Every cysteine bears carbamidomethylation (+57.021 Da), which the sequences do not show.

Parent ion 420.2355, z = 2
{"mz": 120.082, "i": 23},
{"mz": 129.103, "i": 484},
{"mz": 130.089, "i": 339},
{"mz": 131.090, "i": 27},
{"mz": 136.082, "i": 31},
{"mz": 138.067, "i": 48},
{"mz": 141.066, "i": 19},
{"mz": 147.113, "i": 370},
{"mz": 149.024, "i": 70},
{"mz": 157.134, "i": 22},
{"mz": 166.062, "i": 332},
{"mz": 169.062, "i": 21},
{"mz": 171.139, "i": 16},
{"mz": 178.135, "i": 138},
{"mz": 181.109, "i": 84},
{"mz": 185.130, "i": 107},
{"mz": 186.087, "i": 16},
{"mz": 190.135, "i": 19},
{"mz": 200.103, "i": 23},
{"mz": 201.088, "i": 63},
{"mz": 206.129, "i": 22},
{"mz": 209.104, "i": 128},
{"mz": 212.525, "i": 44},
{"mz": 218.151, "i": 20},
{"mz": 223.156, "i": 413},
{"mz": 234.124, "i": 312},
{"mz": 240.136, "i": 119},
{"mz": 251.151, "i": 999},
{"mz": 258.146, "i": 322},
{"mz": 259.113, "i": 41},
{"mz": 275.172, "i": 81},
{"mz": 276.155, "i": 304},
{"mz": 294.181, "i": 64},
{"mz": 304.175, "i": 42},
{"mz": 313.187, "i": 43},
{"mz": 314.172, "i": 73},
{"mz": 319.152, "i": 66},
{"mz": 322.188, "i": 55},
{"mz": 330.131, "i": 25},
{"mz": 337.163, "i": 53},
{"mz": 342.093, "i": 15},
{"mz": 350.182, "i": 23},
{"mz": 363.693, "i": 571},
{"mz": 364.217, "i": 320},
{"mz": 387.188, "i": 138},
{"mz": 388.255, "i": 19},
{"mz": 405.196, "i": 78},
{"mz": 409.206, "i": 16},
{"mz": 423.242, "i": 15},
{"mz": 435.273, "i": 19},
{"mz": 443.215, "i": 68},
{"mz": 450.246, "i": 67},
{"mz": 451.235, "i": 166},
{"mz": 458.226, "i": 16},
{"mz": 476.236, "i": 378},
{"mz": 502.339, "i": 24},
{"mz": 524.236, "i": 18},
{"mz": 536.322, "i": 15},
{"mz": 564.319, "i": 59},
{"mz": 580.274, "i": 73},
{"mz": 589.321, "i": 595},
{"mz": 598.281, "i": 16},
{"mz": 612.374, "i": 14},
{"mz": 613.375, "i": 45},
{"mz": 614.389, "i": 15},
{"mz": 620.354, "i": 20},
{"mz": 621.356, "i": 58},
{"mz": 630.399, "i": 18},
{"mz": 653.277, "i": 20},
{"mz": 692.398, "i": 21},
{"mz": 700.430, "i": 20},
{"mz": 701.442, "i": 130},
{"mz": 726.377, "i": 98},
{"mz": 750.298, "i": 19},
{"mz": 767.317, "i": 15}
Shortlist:
1. LHIAEEK (high)
Mods: none
Elemental formula: C37H62N10O12
Calculated monoisotopic mass: 838.4549 Da
Matched intensity: 63%
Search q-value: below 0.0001
From protein: Beta-ketoacyl-[acyl-carrier-protein] synthase III (fabH, Q57DX4)
Protein positions: 264-270
Taxon: Brucella abortus
Observed mass: 838.456 Da
Order not shown by the fragments: none
Ions assigned: 129.103 [y1-18] | 147.113 [y1] | 157.134 [internal IA-28] | 185.130 [internal IA] | 201.088 [internal AE] | 223.156 [a2] | 251.151 [b2] | 258.146 [y2-18] | 276.155 [y2] | 314.172 [internal IAE] | 322.188 [internal HIA] | 330.131 [internal AEE] | 363.693 [y6(2+)] | 387.188 [y3-18] | 405.196 [y3] | 435.273 [b4] | 443.215 [internal IAEE] | 451.235 [internal HIAE] | 458.226 [y4-18] | 476.236 [y4] | 536.322 [a5] | 564.319 [b5] | 589.321 [y5] | 726.377 [y6]
Probably mixed in: HAQLLGAK [z=2] - 209.104 [b2] | 218.151 [y2] | 275.172 [y3] | 337.163 [b3] | 388.255 [y4] | 450.246 [b4] | 620.354 [b6]

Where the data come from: organism=Brucella abortus. Experimental condition: strain: 104-M; material: cells. Peptides were produced with trypsin as the protease. Acquired on Q Exactive.